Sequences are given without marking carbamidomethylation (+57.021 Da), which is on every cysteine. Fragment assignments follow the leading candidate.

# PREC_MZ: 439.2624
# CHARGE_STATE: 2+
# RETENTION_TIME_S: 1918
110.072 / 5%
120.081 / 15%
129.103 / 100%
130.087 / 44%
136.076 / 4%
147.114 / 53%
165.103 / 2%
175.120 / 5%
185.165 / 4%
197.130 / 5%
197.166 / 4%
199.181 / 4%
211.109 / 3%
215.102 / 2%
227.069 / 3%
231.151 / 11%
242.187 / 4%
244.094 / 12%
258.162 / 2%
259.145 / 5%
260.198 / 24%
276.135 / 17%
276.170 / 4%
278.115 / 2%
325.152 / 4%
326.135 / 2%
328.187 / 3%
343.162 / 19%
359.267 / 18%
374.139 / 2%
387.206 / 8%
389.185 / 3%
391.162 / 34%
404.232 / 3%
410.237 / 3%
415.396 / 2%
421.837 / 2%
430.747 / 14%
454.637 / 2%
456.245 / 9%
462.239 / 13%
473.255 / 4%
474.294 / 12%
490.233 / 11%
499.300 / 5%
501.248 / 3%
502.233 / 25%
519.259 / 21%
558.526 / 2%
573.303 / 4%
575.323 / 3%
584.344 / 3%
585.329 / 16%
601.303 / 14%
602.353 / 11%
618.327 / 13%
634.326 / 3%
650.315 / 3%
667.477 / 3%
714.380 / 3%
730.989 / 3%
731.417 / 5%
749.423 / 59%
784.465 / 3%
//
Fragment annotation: {"y1": 147.114, "y2": 260.198, "y3": 359.267, "y4": 474.294, "y5": 602.353, "y6": 749.423, "b2": 276.170, "b3": 404.232, "b4": 519.259, "b5": 618.327, "b6": 731.417, "y1-H2O": 129.103, "y1-NH3": 130.087, "y2-H2O": 242.187, "y5-H2O": 584.344, "y5-NH3": 585.329, "b2-H2O": 258.162, "b2-NH3": 259.145, "b3-NH3": 387.206, "b4-H2O": 501.248, "b4-NH3": 502.233, "b5-NH3": 601.303, "b6-NH3": 714.380, "prec-NH3 2+": 430.747, "DV internal": 215.102, "QD internal": 244.094, "FQ internal": 276.135, "DVL internal": 328.187, "QDV internal": 343.162, "FQD internal": 391.162, "QDVL internal": 456.245, "FQDV internal": 490.233, "Imm-F": 120.081}
Proposed peptides:
* KFQDVLK (confidence 99%)
Molecular formula: C41H68N10O11
Calculated monoisotopic mass: 876.5069 Da
From protein: Dynein regulatory complex subunit 2 (CCDC65, Q8IXS2)
Location: 225-231
Taxon: Homo sapiens
Observed mass: 876.510 Da

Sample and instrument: Taxonomy: Homo sapiens. Peptides were produced with trypsin as the protease. Ions fragmented via HCD.